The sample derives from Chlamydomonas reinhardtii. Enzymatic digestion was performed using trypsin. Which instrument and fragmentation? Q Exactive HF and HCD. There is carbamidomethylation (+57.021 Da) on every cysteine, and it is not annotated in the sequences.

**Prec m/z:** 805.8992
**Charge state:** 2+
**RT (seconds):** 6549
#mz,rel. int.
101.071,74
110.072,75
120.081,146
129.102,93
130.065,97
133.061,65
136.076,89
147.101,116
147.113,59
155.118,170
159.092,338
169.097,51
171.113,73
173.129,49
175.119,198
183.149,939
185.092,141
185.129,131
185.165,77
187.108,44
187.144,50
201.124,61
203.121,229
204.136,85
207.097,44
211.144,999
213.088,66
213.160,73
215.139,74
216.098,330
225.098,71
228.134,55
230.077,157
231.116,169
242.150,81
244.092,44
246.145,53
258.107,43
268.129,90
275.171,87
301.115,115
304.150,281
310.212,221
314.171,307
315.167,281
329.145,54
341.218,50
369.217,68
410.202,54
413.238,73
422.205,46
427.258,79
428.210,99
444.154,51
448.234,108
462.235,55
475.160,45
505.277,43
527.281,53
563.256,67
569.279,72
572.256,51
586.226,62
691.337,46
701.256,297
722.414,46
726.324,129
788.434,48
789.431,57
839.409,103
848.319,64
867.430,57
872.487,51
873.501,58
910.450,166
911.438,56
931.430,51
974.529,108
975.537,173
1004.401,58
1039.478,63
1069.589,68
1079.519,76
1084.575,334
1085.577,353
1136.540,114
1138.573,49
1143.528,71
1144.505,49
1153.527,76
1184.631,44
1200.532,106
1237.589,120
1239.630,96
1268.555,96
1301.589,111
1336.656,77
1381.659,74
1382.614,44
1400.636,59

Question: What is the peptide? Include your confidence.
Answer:
#1 PIVTGPDTNFFM[Oxidation]AGK (confident)

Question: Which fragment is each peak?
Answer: 120.081 (Imm-F), 129.102 (y1-H2O), 147.113 (y1), 183.149 (a2), 187.108 (y2-NH3), 204.136 (y2), 211.144 (b2), 275.171 (y3), 310.212 (b3), 422.205 (y4), 505.277 (y5-CH4SO), 563.256 (y10-H2O^2), 569.279 (y5), 572.256 (y10^2), 867.430 (y8-CH4SO), 931.430 (y8), 1079.519 (y10-CH4SO), 1136.540 (y11-CH4SO), 1143.528 (y10), 1200.532 (y11), 1237.589 (y12-CH4SO), 1301.589 (y12), 1336.656 (y13-CH4SO), 1382.614 (y13-H2O), 1400.636 (y13)

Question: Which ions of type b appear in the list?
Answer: b2 and b3.

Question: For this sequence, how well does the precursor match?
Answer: Using the theoretical m/z of 805.8978, one obtains an error of +1.7 ppm.

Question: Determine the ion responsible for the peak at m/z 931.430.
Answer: The identity of the m/z 931.430 peak is y8: the last 8 residues (TNFFMAGK), charge 1+.